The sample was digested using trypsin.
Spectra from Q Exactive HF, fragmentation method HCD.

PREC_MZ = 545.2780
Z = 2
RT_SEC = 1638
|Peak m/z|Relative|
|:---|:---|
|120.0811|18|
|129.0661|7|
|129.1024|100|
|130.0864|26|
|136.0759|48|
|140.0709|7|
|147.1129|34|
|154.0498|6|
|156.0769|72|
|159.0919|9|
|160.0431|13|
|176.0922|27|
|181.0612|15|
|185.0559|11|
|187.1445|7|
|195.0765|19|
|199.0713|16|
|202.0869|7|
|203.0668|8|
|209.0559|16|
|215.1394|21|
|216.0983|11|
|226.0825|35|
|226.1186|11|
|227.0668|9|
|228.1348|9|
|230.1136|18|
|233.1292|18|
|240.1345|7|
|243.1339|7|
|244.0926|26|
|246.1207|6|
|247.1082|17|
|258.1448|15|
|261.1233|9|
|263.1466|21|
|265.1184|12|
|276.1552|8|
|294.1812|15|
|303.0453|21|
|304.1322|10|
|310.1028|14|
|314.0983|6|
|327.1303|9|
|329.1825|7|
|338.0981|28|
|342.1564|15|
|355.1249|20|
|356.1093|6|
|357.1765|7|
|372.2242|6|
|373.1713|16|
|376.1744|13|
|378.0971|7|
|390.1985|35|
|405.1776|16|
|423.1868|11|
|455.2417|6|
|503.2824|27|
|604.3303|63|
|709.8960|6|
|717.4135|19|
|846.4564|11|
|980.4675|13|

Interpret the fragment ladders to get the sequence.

The 2+ precursor at m/z 545.2780 corresponds to a neutral mass of 1088.541 Da.

Here is the y series, read from the C-terminus and starting from water plus a proton (19.018):
y1 147.1129: +128.0951 = K
y2 276.1552: +129.0423 = E
y3 390.1985: +114.0433 = N
y4 503.2824: +113.0839 = L/I
y5 604.3303: +101.0479 = T
y6 717.4135: +113.0832 = L/I
y7 846.4564: +129.0429 = E
From the last y ion to the intact peptide (MH+): 243.09 = a gap (could be D + Q, or E + N, or G + W, in either order)

The steps fix [243.09]ELTLNEK, where a mass stands for residues that they leave open. Read L as L or I.

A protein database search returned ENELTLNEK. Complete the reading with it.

EN weighs 243.086, for the gap of 243.09.
The peptide's calculated mass is 1088.535 Da.

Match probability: 99%
Explained peaks: y1-H2O = 129.1024; y5 = 604.3303; b2-H2O = 226.0825; y3 = 390.1985; y1 = 147.1129; y4 = 503.2824; b2 = 244.0926; y1-NH3 = 130.0864; b3-H2O = 355.1249; y6 = 717.4135; y3-NH3 = 373.1713; y2-H2O = 258.1448; a2 = 216.0983; y7 = 846.4564; b2-NH3 = 227.0668; y2 = 276.1552; internal TLN = 329.1825; internal NEL = 357.1765; b3-NH3 = 356.1093